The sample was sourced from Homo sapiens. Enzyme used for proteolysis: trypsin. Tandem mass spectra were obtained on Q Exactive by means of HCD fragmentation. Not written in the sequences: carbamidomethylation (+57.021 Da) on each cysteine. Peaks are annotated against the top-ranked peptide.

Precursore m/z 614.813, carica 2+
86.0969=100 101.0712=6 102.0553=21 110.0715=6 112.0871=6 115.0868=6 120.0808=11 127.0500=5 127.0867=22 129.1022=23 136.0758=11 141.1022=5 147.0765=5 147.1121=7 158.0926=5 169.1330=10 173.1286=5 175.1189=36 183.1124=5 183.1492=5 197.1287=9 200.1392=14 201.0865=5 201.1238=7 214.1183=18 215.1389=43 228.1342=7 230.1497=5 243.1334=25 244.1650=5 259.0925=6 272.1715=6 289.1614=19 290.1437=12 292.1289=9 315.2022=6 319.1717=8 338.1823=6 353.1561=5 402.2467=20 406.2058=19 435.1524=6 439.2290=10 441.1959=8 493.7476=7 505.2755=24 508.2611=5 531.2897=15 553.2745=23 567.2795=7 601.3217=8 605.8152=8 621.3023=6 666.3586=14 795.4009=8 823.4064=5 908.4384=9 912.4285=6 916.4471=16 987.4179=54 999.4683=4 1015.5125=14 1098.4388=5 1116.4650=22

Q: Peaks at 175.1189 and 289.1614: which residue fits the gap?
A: The match is asparagine (N): gap 114.0425, residue mass 114.0429.

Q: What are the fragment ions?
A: 175.1189 y1, 289.1614 y2, 402.2467 y3, 531.2897 y4, 999.4683 y8, 230.1497 b2, 601.3217 b5, 158.0926 y1-NH3, 605.8152 precursor-H2O++, 86.0969 imm(L/I), 102.0553 imm(E), 112.0871 imm(R-NH3)

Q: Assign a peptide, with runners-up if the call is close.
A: TKEEIN(-17.03)ELNR
Assignment confidence: 0.90

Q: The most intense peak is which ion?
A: m/z 86.0969, ion imm(L/I), the immonium ion of leucine or isoleucine.